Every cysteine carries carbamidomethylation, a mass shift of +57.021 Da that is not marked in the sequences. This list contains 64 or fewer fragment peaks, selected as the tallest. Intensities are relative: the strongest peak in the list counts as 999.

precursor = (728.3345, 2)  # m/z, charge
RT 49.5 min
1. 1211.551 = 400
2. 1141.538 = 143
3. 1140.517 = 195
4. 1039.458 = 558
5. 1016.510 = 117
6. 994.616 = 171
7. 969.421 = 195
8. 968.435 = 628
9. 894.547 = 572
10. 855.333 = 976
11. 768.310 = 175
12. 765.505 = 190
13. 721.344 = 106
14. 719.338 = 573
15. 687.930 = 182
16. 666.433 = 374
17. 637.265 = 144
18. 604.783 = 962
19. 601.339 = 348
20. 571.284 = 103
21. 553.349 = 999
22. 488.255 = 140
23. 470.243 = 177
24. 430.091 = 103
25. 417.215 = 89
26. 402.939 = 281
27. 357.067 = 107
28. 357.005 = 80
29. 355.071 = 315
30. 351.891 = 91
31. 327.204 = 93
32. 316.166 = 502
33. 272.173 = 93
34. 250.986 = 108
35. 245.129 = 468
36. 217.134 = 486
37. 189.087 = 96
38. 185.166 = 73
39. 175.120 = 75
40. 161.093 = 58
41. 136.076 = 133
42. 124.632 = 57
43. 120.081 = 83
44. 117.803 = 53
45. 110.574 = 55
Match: PFATALSMSEMDR
How sure: very strong
Close rivals: none found
Modified residues: none | Formula: C61H98N16O21S2 | Error: +0.7 ppm | Cleavages seen: 8 of 12 | Protein: Trafficking protein particle complex subunit 12 (TRAPPC12, Q8WVT3) | Residues: 293-305
Ions assigned: {"y1 +R": 175.12, "y5": 637.27, "y6 +M": 768.31, "y7 +S": 855.33, "y8 +L": 968.44, "y9 +A": 1039.46, "y10 +T": 1140.52, "y11 +A": 1211.55, "b2 +PF": 245.13, "b3 +A": 316.17, "b4 +T": 417.22, "b5 +A": 488.26, "b6 +L": 601.34, "b5-H2O": 470.24, "a2": 217.13, "precursor-H2O²⁺": 719.34, "immonium F": 120.08}

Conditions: Species sampled: Homo sapiens. Fragmented using HCD.